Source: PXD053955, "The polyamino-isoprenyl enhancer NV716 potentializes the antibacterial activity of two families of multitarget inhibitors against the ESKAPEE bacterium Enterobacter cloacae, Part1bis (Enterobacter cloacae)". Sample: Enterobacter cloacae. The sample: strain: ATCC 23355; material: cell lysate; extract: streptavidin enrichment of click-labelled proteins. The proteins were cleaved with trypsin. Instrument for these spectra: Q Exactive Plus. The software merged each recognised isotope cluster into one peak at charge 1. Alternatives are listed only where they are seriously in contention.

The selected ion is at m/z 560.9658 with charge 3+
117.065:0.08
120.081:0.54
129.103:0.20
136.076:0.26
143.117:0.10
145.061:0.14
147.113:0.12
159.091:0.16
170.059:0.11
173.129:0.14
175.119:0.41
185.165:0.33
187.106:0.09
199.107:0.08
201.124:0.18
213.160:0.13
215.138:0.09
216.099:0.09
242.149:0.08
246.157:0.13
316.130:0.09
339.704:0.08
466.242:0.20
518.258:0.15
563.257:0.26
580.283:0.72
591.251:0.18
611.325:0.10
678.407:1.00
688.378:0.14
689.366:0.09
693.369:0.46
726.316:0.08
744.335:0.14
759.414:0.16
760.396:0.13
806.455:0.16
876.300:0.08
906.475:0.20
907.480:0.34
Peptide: QFNGEVSLQPGLVHR
How sure: toss-up
Matched peaks:
m/z 175.119: y1 +R
m/z 678.407: y6
m/z 339.704: y6 2+
m/z 806.455: y7 +Q
m/z 744.335: b7-H2O
m/z 120.081: F immonium